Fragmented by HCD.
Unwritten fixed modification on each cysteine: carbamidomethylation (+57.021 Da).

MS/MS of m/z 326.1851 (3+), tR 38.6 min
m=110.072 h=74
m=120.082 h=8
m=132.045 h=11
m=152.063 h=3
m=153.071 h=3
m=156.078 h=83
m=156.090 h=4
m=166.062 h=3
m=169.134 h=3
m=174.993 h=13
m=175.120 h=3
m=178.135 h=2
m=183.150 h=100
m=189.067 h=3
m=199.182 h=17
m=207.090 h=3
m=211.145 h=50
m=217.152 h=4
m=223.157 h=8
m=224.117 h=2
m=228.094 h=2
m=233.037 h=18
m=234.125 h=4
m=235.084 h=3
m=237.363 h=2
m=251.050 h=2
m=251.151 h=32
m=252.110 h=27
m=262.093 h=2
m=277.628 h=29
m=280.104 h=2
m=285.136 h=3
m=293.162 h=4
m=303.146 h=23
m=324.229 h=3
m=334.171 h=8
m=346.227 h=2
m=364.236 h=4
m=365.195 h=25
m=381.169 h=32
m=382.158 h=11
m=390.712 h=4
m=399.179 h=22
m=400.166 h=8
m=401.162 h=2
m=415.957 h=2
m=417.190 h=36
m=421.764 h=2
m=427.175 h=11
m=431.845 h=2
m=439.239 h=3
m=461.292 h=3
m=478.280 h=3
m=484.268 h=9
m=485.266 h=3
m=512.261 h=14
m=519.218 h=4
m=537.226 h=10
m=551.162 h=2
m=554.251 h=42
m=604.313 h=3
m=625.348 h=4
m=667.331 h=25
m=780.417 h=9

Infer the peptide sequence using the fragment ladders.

A precursor at m/z 326.1851 with charge 3+ means a neutral mass of 975.533 Da.

y ions: C-terminus first, starting mass water plus a proton (19.018):
y1 156.078: +137.060 = H
y2 303.146: +147.068 = F
y3 417.190: +114.044 = N
y4 554.251: +137.061 = H
y5 667.331: +113.080 = L/I
y6 780.417: +113.086 = L/I
Last y ion to MH+: 196.12 = perhaps P + V (order unknown)

That gives {196.12}LLHNFH; these steps do not settle the rest. L stands for leucine or isoleucine, which have the same mass.

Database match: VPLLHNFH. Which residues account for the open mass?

The gap of 196.12 is VP, calculated 196.121.
Its calculated mass is 975.529 Da, and the precursor gives 975.533.

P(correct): 0.99
Assigned peaks: 110.072: imm(H), 120.082: imm(F), 156.078: y1, 169.134: a2, 183.150: int. PL-CO, 211.145: int. PL, 223.157: int. LH-CO, 224.117: int. HN-CO, 251.151: int. LH, 252.110: int. HN, 277.628: y4^2+, 285.136: y2-H2O, 293.162: y7^3+, 303.146: y2, 324.229: int. PLL, 334.171: y5^2+, 364.236: int. LLH, 365.195: int. LHN, 390.712: y6^2+, 399.179: y3-H2O, 400.166: y3-NH3, 417.190: y3, 439.239: y7^2+, 461.292: int. PLLH, 478.280: int. LLHN, 512.261: int. LHNF, 537.226: y4-NH3, 554.251: y4, 667.331: y5, 780.417: y6